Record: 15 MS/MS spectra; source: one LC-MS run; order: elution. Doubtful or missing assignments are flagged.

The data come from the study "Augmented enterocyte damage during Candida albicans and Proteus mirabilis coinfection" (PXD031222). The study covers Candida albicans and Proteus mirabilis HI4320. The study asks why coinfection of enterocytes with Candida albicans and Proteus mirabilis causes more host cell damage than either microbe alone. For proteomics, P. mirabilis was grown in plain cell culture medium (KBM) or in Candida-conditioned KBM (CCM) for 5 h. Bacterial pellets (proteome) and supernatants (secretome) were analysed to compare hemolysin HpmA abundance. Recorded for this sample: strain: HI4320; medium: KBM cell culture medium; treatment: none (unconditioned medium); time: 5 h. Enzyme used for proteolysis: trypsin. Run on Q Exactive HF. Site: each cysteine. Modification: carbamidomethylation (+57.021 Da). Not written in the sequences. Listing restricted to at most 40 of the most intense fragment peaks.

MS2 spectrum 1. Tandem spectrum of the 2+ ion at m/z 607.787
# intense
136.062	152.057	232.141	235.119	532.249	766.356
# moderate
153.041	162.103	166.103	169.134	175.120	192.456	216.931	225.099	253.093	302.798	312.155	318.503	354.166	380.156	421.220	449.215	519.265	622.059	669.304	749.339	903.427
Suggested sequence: STIM[+15.9949]MPHPER (prob. 60%); none of these (prob. 40%)
Peaks accounted for:
y1: 175.12
b4: 449.22
y6-17: 749.34
y6: 766.36

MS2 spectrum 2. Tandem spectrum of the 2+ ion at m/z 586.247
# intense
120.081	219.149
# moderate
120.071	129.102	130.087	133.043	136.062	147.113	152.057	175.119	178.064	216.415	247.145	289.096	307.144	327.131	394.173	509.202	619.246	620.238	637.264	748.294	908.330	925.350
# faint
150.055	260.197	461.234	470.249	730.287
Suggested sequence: FVCQQDSCK (prob. 99%)
PTMs: only the fixed ones
Peaks accounted for:
imm F: 120.08
y1-18: 129.10
y1-17: 130.09
imm C(cam): 133.04
y1: 147.11
a2: 219.15
b2: 247.15
int(CQ): 289.10
y2: 307.14
y3: 394.17
y4: 509.20
y5-18: 619.25
y5-17: 620.24
y5: 637.26
y6-17: 748.29
y7-17: 908.33
y7: 925.35

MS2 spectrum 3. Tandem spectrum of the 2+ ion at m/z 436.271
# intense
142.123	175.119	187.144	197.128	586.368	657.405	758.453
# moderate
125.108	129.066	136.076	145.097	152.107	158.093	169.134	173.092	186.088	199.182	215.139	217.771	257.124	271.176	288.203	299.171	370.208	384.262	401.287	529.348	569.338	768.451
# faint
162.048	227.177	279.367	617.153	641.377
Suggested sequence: LTAGQLLR (prob. 99%)
PTMs: none
Peaks accounted for:
int(AG): 129.07
int(TA-28): 145.10
y1-17: 158.09
int(TA): 173.09
y1: 175.12
int(GQ): 186.09
a2: 187.14
b2-18: 197.13
int(LL-28): 199.18
b2: 215.14
int(LL): 227.18
int(AGQ): 257.12
y2-17: 271.18
y2: 288.20
int(GQL): 299.17
int(AGQL): 370.21
y3-17: 384.26
y3: 401.29
y4: 529.35
y5-17: 569.34
y5: 586.37
y6: 657.41
y7: 758.45

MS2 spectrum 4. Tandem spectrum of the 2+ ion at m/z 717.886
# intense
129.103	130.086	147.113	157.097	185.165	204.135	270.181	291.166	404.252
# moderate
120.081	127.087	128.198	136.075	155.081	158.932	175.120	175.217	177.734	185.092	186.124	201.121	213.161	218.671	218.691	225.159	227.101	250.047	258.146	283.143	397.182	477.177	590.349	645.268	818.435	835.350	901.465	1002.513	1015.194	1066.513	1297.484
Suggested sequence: GVLVTM[+15.9949]NNSVISGK (prob. 99%)
PTMs: oxidation on M6
Peaks accounted for:
a2: 129.10
y1-17: 130.09
y1: 147.11
b2: 157.10
int(VL-28): 185.17
y2-18: 186.12
y2: 204.14
int(VL): 213.16
int(ISG): 258.15
b3: 270.18
y3: 291.17
y4: 404.25
int(TM[+15.9949]NN): 477.18
y6: 590.35
y8: 818.44
y10: 1066.51

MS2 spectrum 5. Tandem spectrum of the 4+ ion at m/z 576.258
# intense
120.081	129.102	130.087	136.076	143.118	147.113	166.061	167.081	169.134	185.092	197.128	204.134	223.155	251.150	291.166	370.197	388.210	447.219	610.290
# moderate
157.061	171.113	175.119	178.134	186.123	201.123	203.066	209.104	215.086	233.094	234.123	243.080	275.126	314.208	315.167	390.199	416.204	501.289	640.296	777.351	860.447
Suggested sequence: EMSDLTGINYHTYHGYESGK (prob. 90%)
PTMs: none
Peaks accounted for:
y1-18: 129.10
y1-17: 130.09
imm Y: 136.08
y1: 147.11
y2-18: 186.12
y2: 204.13
a2: 233.09
b2-18: 243.08
y3: 291.17
y6: 640.30
y7: 777.35
Probably co-isolated: LHHIMLDIHHACVNYGGEGK, 4+, precursor 576.03. Ions: b2 251.15, b3 388.21, y4 390.20, y5 447.22, b7 860.45

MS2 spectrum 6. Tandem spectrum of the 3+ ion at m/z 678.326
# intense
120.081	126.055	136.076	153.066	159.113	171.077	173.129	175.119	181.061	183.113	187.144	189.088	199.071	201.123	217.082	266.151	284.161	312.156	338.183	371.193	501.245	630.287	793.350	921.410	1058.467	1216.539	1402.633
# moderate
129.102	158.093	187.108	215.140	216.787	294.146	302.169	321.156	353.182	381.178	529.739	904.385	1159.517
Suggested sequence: ESLSTLSVGTHQYEYYR (prob. 99%)
PTMs: none
Peaks accounted for:
imm Y: 136.08
y1-17: 158.09
int(SV-28): 159.11
int(SL-28): 173.13
y1: 175.12
int(SL-18): 183.11
int(SV): 187.11
int(TL-28): 187.14
a2: 189.09
b2-18: 199.07
int(SL): 201.12
int(TL): 215.14
b2: 217.08
a3: 302.17
b3-18: 312.16
y2-17: 321.16
y2: 338.18
y3: 501.25
y7^2+: 529.74
y4: 630.29
y5: 793.35
y6-17: 904.39
y6: 921.41
y7: 1058.47
y8: 1159.52
y9: 1216.54
y11: 1402.63

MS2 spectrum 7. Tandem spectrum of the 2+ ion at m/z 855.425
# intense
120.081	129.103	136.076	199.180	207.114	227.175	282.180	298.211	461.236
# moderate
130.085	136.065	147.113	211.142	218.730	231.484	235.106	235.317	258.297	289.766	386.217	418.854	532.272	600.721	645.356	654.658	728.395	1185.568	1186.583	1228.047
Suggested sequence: IIAYGDADVM[+15.9949]LAGGAEK (prob. 90%)
PTMs: oxidation on M10
Peaks accounted for:
y1-18: 129.10
y1-17: 130.09
imm Y: 136.08
y1: 147.11
a2: 199.18
int(AY-28): 207.11
b2: 227.18
int(AY): 235.11
b3: 298.21
y5: 461.24
y6: 532.27
y7: 645.36
y8-64: 728.40
y13-64: 1185.57

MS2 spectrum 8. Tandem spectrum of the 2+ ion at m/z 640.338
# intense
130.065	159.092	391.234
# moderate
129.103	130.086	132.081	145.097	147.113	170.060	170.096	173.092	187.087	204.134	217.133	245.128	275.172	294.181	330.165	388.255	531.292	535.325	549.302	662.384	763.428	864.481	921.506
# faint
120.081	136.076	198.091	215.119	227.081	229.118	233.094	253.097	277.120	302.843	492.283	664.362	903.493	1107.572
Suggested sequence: TAWGTTIGTPFK (prob. 99%)
PTMs: none
Peaks accounted for:
imm F: 120.08
y1-18: 129.10
y1-17: 130.09
a2: 145.10
y1: 147.11
imm W: 159.09
b2: 173.09
int(PF-28): 217.13
int(PF): 245.13
y2: 294.18
y3: 391.23
y4: 492.28
y5-18: 531.29
y5: 549.30
y6: 662.38
y7: 763.43
y8: 864.48
y9-18: 903.49
y9: 921.51
y10: 1107.57
Probably co-isolated: WTETVEFIAGK, 2+, precursor 640.83. Ions: y2 204.13, y3 275.17, y4 388.26, y5 535.33, y6 664.36

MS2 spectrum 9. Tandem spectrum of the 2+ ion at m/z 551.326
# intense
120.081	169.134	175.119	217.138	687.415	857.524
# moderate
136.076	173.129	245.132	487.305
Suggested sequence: IMGISLAQLR (prob. 90%)
PTMs: none
Peaks accounted for:
y1: 175.12
a2: 217.14
b2: 245.13
y4: 487.31
y6: 687.42
y8: 857.52

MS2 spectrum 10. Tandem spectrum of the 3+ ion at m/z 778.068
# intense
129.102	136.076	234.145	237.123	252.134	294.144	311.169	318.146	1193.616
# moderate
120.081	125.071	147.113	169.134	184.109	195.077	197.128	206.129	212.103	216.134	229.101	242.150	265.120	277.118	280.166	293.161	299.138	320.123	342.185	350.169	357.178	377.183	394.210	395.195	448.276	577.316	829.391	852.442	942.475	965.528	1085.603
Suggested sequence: NPVTYYSSVKPMLFQETISK (prob. 90%)
PTMs: none
Peaks accounted for:
imm F: 120.08
y1-18: 129.10
imm Y: 136.08
y1: 147.11
int(PV-28): 169.13
a2: 184.11
b2-17: 195.08
int(PV): 197.13
b2: 212.10
y2-18: 216.13
int(PM): 229.10
y2: 234.15
int(TY-28): 237.12
int(TY): 265.12
b3-18: 293.16
b3-17: 294.14
b3: 311.17
int(PML): 342.19
b4-18: 394.21
b4-17: 395.20
y4: 448.28
y5: 577.32
y7: 852.44
y8: 965.53
y10: 1193.62

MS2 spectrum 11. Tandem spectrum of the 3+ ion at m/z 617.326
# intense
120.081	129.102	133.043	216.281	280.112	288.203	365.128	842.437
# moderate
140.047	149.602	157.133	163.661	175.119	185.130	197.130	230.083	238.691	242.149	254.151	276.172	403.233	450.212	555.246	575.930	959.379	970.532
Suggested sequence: IACFGLAFKPNIDDLR (prob. 90%)
PTMs: only the fixed ones
Peaks accounted for:
imm F: 120.08
imm C(cam): 133.04
a2: 157.13
y1: 175.12
b2: 185.13
int(GLA): 242.15
int(FK): 276.17
y2: 288.20
int(CFG): 365.13
y3: 403.23
y7: 842.44
y8: 970.53

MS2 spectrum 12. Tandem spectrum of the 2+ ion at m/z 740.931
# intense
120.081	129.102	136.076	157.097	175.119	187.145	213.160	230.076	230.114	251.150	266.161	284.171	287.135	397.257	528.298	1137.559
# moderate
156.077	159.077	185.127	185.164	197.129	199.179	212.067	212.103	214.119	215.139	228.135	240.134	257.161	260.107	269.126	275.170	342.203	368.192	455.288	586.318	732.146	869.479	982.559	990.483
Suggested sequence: VGTQLIEVLMLHK (prob. 99%)
PTMs: none
Peaks accounted for:
a2: 129.10
b2: 157.10
b3-18: 240.13
y2-18: 266.16
int(GTQ-18): 269.13
y2: 284.17
int(GTQ): 287.14
int(IEV): 342.20
b4-18: 368.19
y3: 397.26
int(LIEV): 455.29
y4: 528.30
y7: 869.48
y8: 982.56

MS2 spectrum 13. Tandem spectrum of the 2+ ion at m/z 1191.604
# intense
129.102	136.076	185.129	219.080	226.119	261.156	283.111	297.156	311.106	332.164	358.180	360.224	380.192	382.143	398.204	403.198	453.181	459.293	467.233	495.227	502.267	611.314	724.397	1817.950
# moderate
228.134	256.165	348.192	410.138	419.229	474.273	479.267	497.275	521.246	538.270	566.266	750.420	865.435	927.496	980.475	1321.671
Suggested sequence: LAM[+15.9949]YAPQATVNIIDDYQVVNK (prob. 99%)
PTMs: oxidation on M3
Peaks accounted for:
y1-18: 129.10
imm Y: 136.08
b2: 185.13
y2: 261.16
int(APQ): 297.16
b3: 332.16
y3: 360.22
int(AM[+15.9949]Y): 382.14
int(PQAT): 398.20
int(AM[+15.9949]YA): 453.18
y4: 459.29
a4: 467.23
b4: 495.23
int(PQATV): 497.28
b5-64: 502.27
a5: 538.27
b5: 566.27
int(PQATVN): 611.31
y6: 750.42
y7: 865.44
y8: 980.48

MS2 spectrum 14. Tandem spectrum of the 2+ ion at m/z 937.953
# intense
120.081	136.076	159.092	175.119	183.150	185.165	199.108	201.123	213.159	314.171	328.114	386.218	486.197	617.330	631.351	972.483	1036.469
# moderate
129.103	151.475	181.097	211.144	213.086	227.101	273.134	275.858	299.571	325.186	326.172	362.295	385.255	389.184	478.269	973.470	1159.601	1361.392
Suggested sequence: LVLPDDWPEDM[+15.9949]YPLR (prob. 90%)
PTMs: oxidation on M11
Peaks accounted for:
imm Y: 136.08
imm W: 159.09
y1: 175.12
a2: 185.17
b2: 213.16
int(LPD): 326.17
int(PDD): 328.11
y3: 385.26
y8-64: 972.48
y8: 1036.47

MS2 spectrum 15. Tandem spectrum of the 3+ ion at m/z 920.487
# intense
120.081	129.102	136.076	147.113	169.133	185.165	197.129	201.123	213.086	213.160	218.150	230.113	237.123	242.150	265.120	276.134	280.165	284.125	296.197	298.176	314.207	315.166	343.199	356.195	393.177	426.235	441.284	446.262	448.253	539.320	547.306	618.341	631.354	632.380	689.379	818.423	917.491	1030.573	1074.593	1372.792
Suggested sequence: LVTYQTDANGQPVTQILVEAATDIAK (prob. 90%)
PTMs: none
Peaks accounted for:
y1-18: 129.10
imm Y: 136.08
y1: 147.11
int(PV-28): 169.13
a2: 185.17
int(PV): 197.13
y2-17: 201.12
b2: 213.16
y2: 218.15
int(QT): 230.11
int(TY-28): 237.12
int(QI): 242.15
int(TY): 265.12
int(PVT-18): 280.17
b3-18: 296.20
int(PVT): 298.18
b3: 314.21
int(TQI): 343.20
int(TYQ): 393.18
int(QPVT): 426.24
y4: 446.26
int(PVTQI): 539.32
y5: 547.31
y6: 618.34
y7: 689.38
y8: 818.42
y9: 917.49
y10: 1030.57
y13: 1372.79